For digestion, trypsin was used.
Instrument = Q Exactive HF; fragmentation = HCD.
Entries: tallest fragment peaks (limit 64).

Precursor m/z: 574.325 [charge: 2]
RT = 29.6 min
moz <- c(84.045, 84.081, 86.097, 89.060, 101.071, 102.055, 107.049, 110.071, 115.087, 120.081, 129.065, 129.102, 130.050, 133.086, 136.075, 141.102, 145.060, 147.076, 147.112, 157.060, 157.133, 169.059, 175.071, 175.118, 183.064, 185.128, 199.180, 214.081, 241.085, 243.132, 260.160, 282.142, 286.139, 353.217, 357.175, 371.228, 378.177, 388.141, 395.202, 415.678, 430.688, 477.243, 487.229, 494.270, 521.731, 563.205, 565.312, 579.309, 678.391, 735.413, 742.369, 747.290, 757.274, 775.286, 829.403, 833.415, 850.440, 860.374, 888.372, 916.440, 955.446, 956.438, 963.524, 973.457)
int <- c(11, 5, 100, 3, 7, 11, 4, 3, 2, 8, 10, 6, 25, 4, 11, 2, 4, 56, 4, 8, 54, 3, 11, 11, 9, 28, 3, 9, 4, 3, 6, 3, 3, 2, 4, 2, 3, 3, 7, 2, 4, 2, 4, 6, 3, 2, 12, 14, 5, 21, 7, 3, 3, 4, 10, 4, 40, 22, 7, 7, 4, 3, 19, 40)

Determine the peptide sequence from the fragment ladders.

For precursor m/z 574.325 and charge 2+: neutral mass 1146.635 Da.

y series, C-terminal residue first, counted from water plus a proton (19.018):
y1 175.118: +156.100 = R
y3 395.202: +220.084 = a gap consistent with G + Y
y4 494.270: +99.068 = V
y5 565.312: +71.042 = A
y6 678.391: +113.079 = L/I
y7 735.413: +57.022 = G
y8 850.440: +115.027 = maybe D
y9 963.524: +113.084 = L/I
Gap between the last y ion and the whole peptide (MH+): 184.12 = a gap consistent with A + L/I

Combined: {184.12}L{115.027}GLAV{220.084}R. These steps give only the mass of each gap. L = Leu or Ile.

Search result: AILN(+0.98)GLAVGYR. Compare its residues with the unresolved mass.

AI weighs 184.121, for the gap of 184.12.
N(+0.98) weighs 115.027, for the gap of 115.027.
GY weighs 220.085, for the gap of 220.084.
Whole peptide: calculated 1146.640 Da, measured 1146.635.

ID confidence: secure
Peaks accounted for:
86.097: imm. L/I
136.075: imm. Y
157.133: a2
175.118: y1
185.128: b2
286.139: int(LN(+0.98)G)
357.175: int(N(+0.98)GLA)
378.177: y3-NH3
395.202: y3
477.243: y4-NH3
494.270: y4
565.312: y5
678.391: y6
735.413: y7
833.415: y8-NH3
850.440: y8
963.524: y9